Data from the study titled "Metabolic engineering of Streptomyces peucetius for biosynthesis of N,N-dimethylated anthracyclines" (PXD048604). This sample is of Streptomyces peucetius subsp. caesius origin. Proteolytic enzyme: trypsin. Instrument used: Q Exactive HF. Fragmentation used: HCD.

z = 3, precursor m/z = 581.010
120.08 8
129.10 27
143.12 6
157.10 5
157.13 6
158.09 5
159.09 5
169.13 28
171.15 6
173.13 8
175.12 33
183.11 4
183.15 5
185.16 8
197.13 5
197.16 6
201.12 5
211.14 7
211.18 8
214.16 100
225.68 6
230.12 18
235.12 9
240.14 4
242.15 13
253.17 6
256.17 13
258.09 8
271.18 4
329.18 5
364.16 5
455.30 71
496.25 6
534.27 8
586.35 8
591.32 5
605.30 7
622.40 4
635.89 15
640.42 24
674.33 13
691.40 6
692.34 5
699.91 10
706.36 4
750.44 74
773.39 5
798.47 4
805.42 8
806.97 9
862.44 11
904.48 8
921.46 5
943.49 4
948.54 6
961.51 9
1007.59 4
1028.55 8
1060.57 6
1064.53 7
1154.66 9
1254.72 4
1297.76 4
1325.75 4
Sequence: [+57.0215]-AITQVFDLRPAAIIR (moderate)
Observed mass: 1740.008 Da
Peaks accounted for:
175.12,y1
640.42,y6
455.30,y8^2
586.35,y10^2
635.89,y11^2
699.91,y12^2
750.44,y13^2
806.97,y14^2
242.15,b2
158.09,y1-NH3
271.18,y2-NH3
1154.66,y10-NH3
691.40,y12-NH3^2
798.47,y14-NH3^2
591.32,b10-NH3^2
214.16,a2
230.12,int(TQ)
240.14,int(PAA)
256.17,int(AAI)
329.18,int(TQV)
120.08,F immonium